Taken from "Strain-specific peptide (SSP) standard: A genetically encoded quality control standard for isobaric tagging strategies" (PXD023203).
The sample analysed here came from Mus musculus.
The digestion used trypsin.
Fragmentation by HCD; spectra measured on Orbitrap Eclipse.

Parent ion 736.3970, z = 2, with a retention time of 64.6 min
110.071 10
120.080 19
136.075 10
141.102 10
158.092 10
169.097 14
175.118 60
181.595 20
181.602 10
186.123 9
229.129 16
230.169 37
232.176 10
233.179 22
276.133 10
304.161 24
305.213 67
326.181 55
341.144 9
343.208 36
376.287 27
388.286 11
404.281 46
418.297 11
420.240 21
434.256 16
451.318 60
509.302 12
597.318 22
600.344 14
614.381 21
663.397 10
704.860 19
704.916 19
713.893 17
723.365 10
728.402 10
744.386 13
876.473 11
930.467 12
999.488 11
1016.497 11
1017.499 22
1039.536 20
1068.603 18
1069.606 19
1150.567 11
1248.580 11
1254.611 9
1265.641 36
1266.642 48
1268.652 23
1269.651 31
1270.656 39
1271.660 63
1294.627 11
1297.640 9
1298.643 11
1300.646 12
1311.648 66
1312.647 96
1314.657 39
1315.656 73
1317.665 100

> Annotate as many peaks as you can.
y1 (175.118); y3 (343.208); y6 (600.344); y7 (728.402); b1 (434.256); b2 (597.318); b3 (744.386); b6 (1016.497); y1-NH3 (158.092); y2-NH3 (229.129); y3-NH3 (326.181); imm. F (120.080); imm. Y (136.075); cleaved tag (305.213)

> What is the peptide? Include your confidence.
[TMTpro]-T[Formyl]YFQGSLPAR
Reliability: good, 90%
Close rivals: none close

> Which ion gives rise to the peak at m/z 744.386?
What appears at m/z 744.386 is b3, namely the first 3 residues (TYF), charge 1+.

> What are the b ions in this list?
b1, b2, b3 and b6.

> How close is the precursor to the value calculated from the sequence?
Theoretical m/z 736.3969; mass error +0.2 ppm.